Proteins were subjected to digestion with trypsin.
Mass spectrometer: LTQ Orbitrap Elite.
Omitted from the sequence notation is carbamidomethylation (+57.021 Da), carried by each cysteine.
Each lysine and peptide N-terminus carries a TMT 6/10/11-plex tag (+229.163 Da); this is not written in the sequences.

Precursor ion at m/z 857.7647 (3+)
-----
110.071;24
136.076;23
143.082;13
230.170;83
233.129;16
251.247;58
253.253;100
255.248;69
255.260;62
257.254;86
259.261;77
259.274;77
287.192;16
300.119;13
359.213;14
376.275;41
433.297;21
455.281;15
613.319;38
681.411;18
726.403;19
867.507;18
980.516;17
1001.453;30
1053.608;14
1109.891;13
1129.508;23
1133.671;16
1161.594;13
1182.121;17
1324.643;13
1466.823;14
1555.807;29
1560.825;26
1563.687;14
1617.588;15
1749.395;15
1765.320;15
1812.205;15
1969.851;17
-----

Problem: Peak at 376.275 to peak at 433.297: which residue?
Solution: Between the peaks lies a gap of 57.022, matching glycine (G), for which the residue mass is 57.021.

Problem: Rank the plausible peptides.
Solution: GYYICDQPYESVSVFTGK
Estimated probability: 99%

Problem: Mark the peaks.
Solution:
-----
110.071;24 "?"
136.076;23 "imm(Y)"
143.082;13 "?"
230.170;83 "whole tag"
233.129;16 "?"
251.247;58 "?"
253.253;100 "?"
255.248;69 "?"
255.260;62 "?"
257.254;86 "?"
259.261;77 "?"
259.274;77 "?"
287.192;16 "b1+"
300.119;13 "?"
359.213;14 "?"
376.275;41 "y1+"
433.297;21 "y2+"
455.281;15 "?"
613.319;38 "b3+"
681.411;18 "y4+"
726.403;19 "b4+"
867.507;18 "y6+"
980.516;17 "?"
1001.453;30 "b6+"
1053.608;14 "y8+"
1109.891;13 "?"
1129.508;23 "b7+"
1133.671;16 "?"
1161.594;13 "?"
1182.121;17 "?"
1324.643;13 "?"
1466.823;14 "?"
1555.807;29 "?"
1560.825;26 "?"
1563.687;14 "?"
1617.588;15 "?"
1749.395;15 "?"
1765.320;15 "?"
1812.205;15 "?"
1969.851;17 "?"
-----

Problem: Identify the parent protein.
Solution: glutamate--tRNA ligase (MGAL_10B036714, A0A8B6CIW3), residues 666 to 683; the same sequence is also encoded elsewhere (other genes: 1).

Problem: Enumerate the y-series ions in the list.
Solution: y1, y2, y4, y6 and y8.

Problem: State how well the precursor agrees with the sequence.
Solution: Calc. m/z 857.7662, error -1.8 ppm.